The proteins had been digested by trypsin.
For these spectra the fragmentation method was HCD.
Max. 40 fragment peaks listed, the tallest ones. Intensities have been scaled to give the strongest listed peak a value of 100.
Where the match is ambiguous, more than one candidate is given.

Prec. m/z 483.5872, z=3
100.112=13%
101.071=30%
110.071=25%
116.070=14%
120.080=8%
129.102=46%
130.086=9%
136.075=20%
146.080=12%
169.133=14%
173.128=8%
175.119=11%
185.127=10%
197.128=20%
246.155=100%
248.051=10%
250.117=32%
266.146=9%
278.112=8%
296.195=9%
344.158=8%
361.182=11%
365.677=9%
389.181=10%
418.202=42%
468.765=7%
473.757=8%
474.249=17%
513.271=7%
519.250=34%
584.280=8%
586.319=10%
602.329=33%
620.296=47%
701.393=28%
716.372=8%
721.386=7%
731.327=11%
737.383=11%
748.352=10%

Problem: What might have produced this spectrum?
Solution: NYKPVVQTTGN(deam)AR - confident, 99%

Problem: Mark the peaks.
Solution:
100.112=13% unknown
101.071=30% Imm-Q
110.071=25% unknown
116.070=14% unknown
120.080=8% unknown
129.102=46% unknown
130.086=9% unknown
136.075=20% Imm-Y
146.080=12% unknown
169.133=14% int PV-CO
173.128=8% unknown
175.119=11% y1
185.127=10% unknown
197.128=20% int PV
246.155=100% y2
248.051=10% unknown
250.117=32% a2
266.146=9% unknown
278.112=8% b2
296.195=9% int PVV
344.158=8% y3-NH3
361.182=11% y3
365.677=9% y7-H2O++
389.181=10% b3-NH3
418.202=42% y4
468.765=7% unknown
473.757=8% unknown
474.249=17% unknown
513.271=7% y10-H2O++
519.250=34% y5
584.280=8% unknown
586.319=10% y11++
602.329=33% b5
620.296=47% y6
701.393=28% b6
716.372=8% unknown
721.386=7% unknown
731.327=11% y7-NH3
737.383=11% unknown
748.352=10% y7

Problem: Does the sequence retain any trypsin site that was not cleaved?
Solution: None.

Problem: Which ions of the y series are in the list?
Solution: y1, y2, y3, y4, y5, y6, y7 and y11.